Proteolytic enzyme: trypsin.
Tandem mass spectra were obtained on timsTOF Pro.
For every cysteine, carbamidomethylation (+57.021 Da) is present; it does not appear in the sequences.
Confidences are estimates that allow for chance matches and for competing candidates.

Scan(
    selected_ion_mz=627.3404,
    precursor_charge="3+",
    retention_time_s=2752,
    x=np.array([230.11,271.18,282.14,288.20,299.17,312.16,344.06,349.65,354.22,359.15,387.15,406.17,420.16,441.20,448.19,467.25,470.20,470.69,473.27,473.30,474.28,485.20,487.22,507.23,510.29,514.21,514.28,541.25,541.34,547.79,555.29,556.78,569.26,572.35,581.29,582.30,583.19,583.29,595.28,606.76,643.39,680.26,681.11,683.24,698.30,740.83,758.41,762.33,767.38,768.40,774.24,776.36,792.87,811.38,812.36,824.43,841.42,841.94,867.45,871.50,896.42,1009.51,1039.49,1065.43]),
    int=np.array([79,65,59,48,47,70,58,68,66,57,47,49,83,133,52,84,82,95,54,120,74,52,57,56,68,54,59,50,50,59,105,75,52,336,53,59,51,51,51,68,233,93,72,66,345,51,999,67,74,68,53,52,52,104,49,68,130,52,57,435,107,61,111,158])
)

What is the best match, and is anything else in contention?
VVPDVEQEIIDAVNALR, 99%

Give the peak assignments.
y7 (758.41); y8 (871.50); int(PDVEQE) (698.30); y5 (572.35); y6 (643.39); int(PDVE) (441.20); b8 (896.42); b7 (767.38); int(VPD) (312.16); b5 (510.29); y2-NH3 (271.18); b9 (1009.51); int(PDVEQ) (569.26); y2 (288.20); int(NAL) (299.17); int(EQE) (387.15)

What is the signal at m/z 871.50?
That peak, m/z 871.50, is y8: the last 8 residues (IDAVNALR), charge 1+.

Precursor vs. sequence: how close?
We calculate m/z 627.3423, so the error is -3.0 ppm.

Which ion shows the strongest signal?
m/z 758.41 is assigned as y7, that is, the last 7 residues (DAVNALR), charge 1+.

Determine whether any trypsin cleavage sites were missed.
Zero missed sites.